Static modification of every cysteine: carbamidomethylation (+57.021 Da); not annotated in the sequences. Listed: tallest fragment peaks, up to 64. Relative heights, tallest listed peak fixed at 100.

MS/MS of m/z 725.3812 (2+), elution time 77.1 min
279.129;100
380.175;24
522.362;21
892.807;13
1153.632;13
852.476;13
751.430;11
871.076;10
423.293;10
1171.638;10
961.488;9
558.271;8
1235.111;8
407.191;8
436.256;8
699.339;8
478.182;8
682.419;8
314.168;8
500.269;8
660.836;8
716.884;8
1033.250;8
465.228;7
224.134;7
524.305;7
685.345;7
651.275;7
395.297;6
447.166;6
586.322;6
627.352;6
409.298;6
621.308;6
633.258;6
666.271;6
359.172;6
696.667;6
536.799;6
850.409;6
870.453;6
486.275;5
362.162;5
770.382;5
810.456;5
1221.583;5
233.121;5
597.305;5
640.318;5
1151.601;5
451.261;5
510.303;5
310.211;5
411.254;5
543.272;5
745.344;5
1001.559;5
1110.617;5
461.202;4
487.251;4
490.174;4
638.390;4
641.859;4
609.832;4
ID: IPLVVDNTFATPY
Estimated confidence: very strong
Modified residues: none
Molecular formula: C69H104N14O20
Monoisotopic mass: 1448.7551 Da
Error: -5.0 ppm
Share of listed intensity explained: 46%
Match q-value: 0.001
Precursor neutral mass: 1448.748 Da
Termini: one end was not made by the enzyme
Order not shown by the fragments: I1-V4, D6-N7, F9-A10, P12-Y13
Fragment annotation: 279.13 (y2) | 310.21 (int. PLV) | 314.17 (int. VVD) | 362.16 (y3-18) | 380.18 (y3) | 395.30 (a4) | 423.29 (b4) | 522.36 (b5) | 524.31 (int. PLVVD) | 699.34 (y6) | 716.88 (prec-17(2+)) | 751.43 (b7) | 852.48 (b8) | 1153.63 (b11-18) | 1171.64 (b11) | 1221.58 (y11-18)

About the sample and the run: The protease used was trypsin.